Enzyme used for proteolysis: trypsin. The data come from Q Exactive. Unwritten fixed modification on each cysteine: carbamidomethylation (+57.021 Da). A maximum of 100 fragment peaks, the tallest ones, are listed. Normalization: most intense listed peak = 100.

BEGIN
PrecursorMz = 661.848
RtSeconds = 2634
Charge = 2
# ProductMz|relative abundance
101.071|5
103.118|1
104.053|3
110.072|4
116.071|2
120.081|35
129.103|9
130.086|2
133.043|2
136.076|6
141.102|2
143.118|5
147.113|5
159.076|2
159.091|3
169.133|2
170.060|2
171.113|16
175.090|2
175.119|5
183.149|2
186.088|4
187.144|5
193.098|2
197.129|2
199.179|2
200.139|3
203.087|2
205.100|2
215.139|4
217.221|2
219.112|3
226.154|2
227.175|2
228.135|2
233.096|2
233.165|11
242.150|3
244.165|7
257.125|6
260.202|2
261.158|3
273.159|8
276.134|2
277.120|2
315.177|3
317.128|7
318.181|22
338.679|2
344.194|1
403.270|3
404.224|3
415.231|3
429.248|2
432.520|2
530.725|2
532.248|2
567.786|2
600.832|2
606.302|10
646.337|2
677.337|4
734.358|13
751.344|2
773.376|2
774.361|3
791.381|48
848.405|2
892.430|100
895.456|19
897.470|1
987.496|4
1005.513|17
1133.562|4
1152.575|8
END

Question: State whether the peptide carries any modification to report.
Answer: No modification to report.

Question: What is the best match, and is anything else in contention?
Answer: VAFITGGAGTICR
ID confidence: confident, 99%

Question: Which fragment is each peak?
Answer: 175.119 = y(1) | 606.302 = y(5) | 677.337 = y(6) | 734.358 = y(7) | 791.381 = y(8) | 892.430 = y(9) | 1005.513 = y(10) | 1152.575 = y(11) | 171.113 = b(2) | 318.181 = b(3) | 532.248 = y(4)-NH3 | 773.376 = y(8)-H2O | 774.361 = y(8)-NH3 | 987.496 = y(10)-H2O | 567.786 = y(11)-H2O 2+ | 143.118 = a(2) | 159.076 = int(TG) | 186.088 = int(GGA) | 187.144 = int(IT-CO) | 197.129 = int(IT-H2O) | 215.139 = int(IT) | 219.112 = int(AF) | 233.165 = int(FI-CO) | 261.158 = int(FI) | 120.081 = immonium F | 133.043 = immonium C(cam)